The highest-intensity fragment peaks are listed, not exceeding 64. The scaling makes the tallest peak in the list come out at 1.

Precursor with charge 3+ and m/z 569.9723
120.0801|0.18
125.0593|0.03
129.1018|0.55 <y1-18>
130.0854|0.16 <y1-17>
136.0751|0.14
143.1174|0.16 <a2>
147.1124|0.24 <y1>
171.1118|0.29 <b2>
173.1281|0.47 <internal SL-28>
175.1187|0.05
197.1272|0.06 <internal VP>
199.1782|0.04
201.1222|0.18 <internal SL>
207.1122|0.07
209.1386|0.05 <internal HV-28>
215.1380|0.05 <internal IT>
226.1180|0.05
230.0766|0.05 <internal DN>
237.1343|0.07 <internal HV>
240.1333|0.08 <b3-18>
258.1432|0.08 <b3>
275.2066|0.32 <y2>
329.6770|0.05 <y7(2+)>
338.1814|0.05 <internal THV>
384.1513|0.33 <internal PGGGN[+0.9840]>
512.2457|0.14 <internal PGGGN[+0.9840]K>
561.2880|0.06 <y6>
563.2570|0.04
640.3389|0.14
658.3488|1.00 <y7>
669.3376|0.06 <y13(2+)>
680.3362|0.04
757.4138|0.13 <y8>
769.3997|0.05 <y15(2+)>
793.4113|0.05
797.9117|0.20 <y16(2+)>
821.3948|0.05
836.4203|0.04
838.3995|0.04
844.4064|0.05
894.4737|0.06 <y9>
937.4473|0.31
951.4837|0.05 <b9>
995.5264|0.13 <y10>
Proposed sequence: IGSLDNITHVPGGGN[+0.9840]KK
Match probability: 95%
Elemental formula: C73H122N22O25
Backbone bonds with an ion: 11 of 16
Measured neutral mass: 1706.895 Da
Residues the ladder does not order: D5-I7, G12-N15

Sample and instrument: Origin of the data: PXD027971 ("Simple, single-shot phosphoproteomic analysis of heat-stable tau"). Species listed for the study: Macaca mulatta and Rattus norvegicus. Conditions of this sample: material: dorsolateral prefrontal cortex; time: 19.5 years of age; age group: aged, low tau phosphorylation; extract: heat-stable fraction, total lysate (unenriched). Proteins were digested with trypsin. Acquisition was done on Q Exactive.